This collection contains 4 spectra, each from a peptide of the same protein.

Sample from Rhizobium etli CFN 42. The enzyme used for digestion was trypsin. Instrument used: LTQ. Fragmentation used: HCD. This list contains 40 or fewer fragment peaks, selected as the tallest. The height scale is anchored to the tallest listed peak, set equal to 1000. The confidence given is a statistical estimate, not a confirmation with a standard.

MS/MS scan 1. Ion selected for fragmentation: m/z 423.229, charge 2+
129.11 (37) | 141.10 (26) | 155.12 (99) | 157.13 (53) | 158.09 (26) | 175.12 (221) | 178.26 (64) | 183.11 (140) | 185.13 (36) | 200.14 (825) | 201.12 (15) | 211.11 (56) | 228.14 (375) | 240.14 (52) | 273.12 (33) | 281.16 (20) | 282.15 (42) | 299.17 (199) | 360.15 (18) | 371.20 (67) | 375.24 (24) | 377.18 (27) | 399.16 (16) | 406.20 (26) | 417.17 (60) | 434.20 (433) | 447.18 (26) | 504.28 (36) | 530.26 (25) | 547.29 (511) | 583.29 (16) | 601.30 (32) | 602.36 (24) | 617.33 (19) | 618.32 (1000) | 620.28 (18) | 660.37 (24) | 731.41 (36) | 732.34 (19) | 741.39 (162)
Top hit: NLAIGSDR
Confidence: secure, 99%
Fragment ions:
129.11 (37) [unknown] | 141.10 (26) [unknown] | 155.12 (99) [unknown] | 157.13 (53) [internal LA-CO] | 158.09 (26) [y1-NH3+] | 175.12 (221) [y1+] | 178.26 (64) [unknown] | 183.11 (140) [unknown] | 185.13 (36) [internal LA] | 200.14 (825) [a2+] | 201.12 (15) [unknown] | 211.11 (56) [b2-NH3+] | 228.14 (375) [b2+] | 240.14 (52) [unknown] | 273.12 (33) [y2-NH3+] | 281.16 (20) [b3-H2O+] | 282.15 (42) [b3-NH3+] | 299.17 (199) [b3+] | 360.15 (18) [y3-NH3+] | 371.20 (67) [unknown] | 375.24 (24) [unknown] | 377.18 (27) [y3+] | 399.16 (16) [unknown] | 406.20 (26) [unknown] | 417.17 (60) [y4-NH3+] | 434.20 (433) [y4+] | 447.18 (26) [unknown] | 504.28 (36) [unknown] | 530.26 (25) [y5-NH3+] | 547.29 (511) [y5+] | 583.29 (16) [unknown] | 601.30 (32) [y6-NH3+] | 602.36 (24) [unknown] | 617.33 (19) [unknown] | 618.32 (1000) [y6+] | 620.28 (18) [unknown] | 660.37 (24) [unknown] | 731.41 (36) [y7+] | 732.34 (19) [unknown] | 741.39 (162) [unknown]

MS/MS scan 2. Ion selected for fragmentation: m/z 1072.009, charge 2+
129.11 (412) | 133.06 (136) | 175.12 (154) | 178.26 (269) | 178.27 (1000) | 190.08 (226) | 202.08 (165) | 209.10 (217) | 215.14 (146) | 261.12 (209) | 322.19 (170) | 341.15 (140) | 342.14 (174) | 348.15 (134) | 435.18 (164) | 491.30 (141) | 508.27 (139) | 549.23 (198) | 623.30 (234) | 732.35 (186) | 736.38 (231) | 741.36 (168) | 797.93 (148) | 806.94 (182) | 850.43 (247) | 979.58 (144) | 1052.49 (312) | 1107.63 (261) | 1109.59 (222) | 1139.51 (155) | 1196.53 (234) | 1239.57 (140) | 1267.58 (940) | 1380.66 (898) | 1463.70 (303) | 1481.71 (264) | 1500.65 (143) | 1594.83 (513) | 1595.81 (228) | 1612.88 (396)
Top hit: HALWDLNSDSGAITLNSSAGN
Confidence: secure, 99%
Fragment ions:
129.11 (412) [unknown] | 133.06 (136) [y1+] | 175.12 (154) [unknown] | 178.26 (269) [unknown] | 178.27 (1000) [unknown] | 190.08 (226) [y2+] | 202.08 (165) [internal NS] | 209.10 (217) [b2+] | 215.14 (146) [internal IT] | 261.12 (209) [y3+] | 322.19 (170) [b3+] | 341.15 (140) [unknown] | 342.14 (174) [unknown] | 348.15 (134) [y4+] | 435.18 (164) [y5+] | 491.30 (141) [unknown] | 508.27 (139) [b4+] | 549.23 (198) [y6+] | 623.30 (234) [b5+] | 732.35 (186) [b14-H2O++] | 736.38 (231) [b6+] | 741.36 (168) [b14++] | 797.93 (148) [unknown] | 806.94 (182) [unknown] | 850.43 (247) [b7+] | 979.58 (144) [unknown] | 1052.49 (312) [b9+] | 1107.63 (261) [unknown] | 1109.59 (222) [unknown] | 1139.51 (155) [b10+] | 1196.53 (234) [b11+] | 1239.57 (140) [unknown] | 1267.58 (940) [b12+] | 1380.66 (898) [b13+] | 1463.70 (303) [b14-H2O+] | 1481.71 (264) [b14+] | 1500.65 (143) [unknown] | 1594.83 (513) [unknown] | 1595.81 (228) [unknown] | 1612.88 (396) [unknown]

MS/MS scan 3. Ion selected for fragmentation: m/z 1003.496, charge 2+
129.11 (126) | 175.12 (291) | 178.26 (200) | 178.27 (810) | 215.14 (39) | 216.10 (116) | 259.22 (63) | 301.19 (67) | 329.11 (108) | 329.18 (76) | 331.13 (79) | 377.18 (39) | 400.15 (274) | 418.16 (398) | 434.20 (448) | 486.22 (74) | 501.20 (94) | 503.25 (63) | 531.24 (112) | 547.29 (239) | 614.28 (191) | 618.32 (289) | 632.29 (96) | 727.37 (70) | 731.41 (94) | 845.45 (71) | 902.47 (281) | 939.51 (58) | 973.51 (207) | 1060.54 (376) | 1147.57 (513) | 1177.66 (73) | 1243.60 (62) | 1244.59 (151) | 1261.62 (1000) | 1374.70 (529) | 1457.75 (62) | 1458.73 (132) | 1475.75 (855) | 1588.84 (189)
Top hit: SDSGAITLNSSAGNLAIGSDR
Confidence: secure, 99%
Fragment ions:
129.11 (126) [unknown] | 175.12 (291) [y1+] | 178.26 (200) [unknown] | 178.27 (810) [unknown] | 215.14 (39) [internal IT] | 216.10 (116) [internal SGA] | 259.22 (63) [unknown] | 301.19 (67) [unknown] | 329.11 (108) [b4-H2O+] | 329.18 (76) [internal TLN] | 331.13 (79) [internal DSGA] | 377.18 (39) [y3+] | 400.15 (274) [b5-H2O+] | 418.16 (398) [b5+] | 434.20 (448) [y4+] | 486.22 (74) [unknown] | 501.20 (94) [unknown] | 503.25 (63) [a6+] | 531.24 (112) [b6+] | 547.29 (239) [y5+] | 614.28 (191) [b7-H2O+] | 618.32 (289) [y6+] | 632.29 (96) [b7+] | 727.37 (70) [b8-H2O+] | 731.41 (94) [y7+] | 845.45 (71) [y8+] | 902.47 (281) [y9+] | 939.51 (58) [unknown] | 973.51 (207) [y10+] | 1060.54 (376) [y11+] | 1147.57 (513) [y12+] | 1177.66 (73) [unknown] | 1243.60 (62) [y13-H2O+] | 1244.59 (151) [y13-NH3+] | 1261.62 (1000) [y13+] | 1374.70 (529) [y14+] | 1457.75 (62) [unknown] | 1458.73 (132) [y15-NH3+] | 1475.75 (855) [y15+] | 1588.84 (189) [y16+]

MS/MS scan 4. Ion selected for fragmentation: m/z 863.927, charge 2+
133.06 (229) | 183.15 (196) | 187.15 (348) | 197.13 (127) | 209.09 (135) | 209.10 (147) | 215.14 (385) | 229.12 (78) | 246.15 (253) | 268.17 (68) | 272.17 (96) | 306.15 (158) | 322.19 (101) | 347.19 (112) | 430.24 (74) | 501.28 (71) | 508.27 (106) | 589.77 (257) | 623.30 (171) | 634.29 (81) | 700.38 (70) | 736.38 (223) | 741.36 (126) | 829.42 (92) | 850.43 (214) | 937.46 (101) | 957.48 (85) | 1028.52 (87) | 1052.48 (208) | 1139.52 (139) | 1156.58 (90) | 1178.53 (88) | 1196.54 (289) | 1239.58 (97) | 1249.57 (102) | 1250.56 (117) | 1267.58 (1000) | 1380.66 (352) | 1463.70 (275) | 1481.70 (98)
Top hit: HALWDLNSDSGAITLN
Confidence: secure, 99%
Fragment ions:
133.06 (229) [y1+] | 183.15 (196) [unknown] | 187.15 (348) [internal IT-CO] | 197.13 (127) [internal IT-H2O] | 209.09 (135) [unknown] | 209.10 (147) [b2+] | 215.14 (385) [internal IT] | 229.12 (78) [y2-NH3+] | 246.15 (253) [y2+] | 268.17 (68) [unknown] | 272.17 (96) [unknown] | 306.15 (158) [unknown] | 322.19 (101) [b3+] | 347.19 (112) [y3+] | 430.24 (74) [unknown] | 501.28 (71) [unknown] | 508.27 (106) [b4+] | 589.77 (257) [b11-H2O++] | 623.30 (171) [b5+] | 634.29 (81) [b12++] | 700.38 (70) [unknown] | 736.38 (223) [b6+] | 741.36 (126) [b14++] | 829.42 (92) [unknown] | 850.43 (214) [b7+] | 937.46 (101) [b8+] | 957.48 (85) [unknown] | 1028.52 (87) [unknown] | 1052.48 (208) [b9+] | 1139.52 (139) [b10+] | 1156.58 (90) [unknown] | 1178.53 (88) [b11-H2O+] | 1196.54 (289) [b11+] | 1239.58 (97) [a12+] | 1249.57 (102) [b12-H2O+] | 1250.56 (117) [b12-NH3+] | 1267.58 (1000) [b12+] | 1380.66 (352) [b13+] | 1463.70 (275) [b14-H2O+] | 1481.70 (98) [b14+]

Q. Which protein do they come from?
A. Hypothetical conserved protein (RHE_PA00136, Q2K2M2).

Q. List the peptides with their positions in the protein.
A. HALWDLNSDSGAITLN (39-54), HALWDLNSDSGAITLNSSAGN (39-59), SDSGAITLNSSAGNLAIGSDR (46-66), NLAIGSDR (59-66).

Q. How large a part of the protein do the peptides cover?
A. covered=28; length=150 residues; coverage=19%